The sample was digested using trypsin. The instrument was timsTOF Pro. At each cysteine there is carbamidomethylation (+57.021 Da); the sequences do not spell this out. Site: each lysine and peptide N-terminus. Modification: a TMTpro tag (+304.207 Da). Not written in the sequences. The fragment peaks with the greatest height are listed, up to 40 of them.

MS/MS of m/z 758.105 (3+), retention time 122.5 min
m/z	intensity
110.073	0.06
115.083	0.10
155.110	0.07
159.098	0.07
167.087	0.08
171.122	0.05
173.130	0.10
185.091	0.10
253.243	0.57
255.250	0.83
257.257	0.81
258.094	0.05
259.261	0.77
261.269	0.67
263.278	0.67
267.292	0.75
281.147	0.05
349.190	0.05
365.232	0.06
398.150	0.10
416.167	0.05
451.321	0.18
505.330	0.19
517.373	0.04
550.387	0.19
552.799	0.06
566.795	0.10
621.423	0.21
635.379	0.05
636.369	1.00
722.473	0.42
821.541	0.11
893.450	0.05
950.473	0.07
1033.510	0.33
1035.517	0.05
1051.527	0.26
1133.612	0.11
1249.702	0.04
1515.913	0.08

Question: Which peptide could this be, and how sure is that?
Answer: TVMPCGTVVTTVTAVK
Confidence: 99%

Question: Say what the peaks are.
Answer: 451.321: y1 | 505.330: b2 | 550.387: y2 | 621.423: y3 | 636.369: b3 | 722.473: y4 | 821.541: y5 | 893.450: b5 | 950.473: b6 | 1033.510: b7-H2O | 1051.527: b7

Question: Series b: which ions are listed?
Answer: b2, b3, b5, b6 and b7.

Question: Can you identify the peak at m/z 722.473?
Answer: You are looking at y4 at m/z 722.473, which corresponds to the last 4 residues (TAVK), charge 1+.

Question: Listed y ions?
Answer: y1, y2, y3, y4 and y5.

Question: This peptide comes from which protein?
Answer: C2 calcium-dependent domain containing 2 (C2cd2, A0A8C2MQG4), residues 405 to 420 (not unique: other genes encoding it, 2).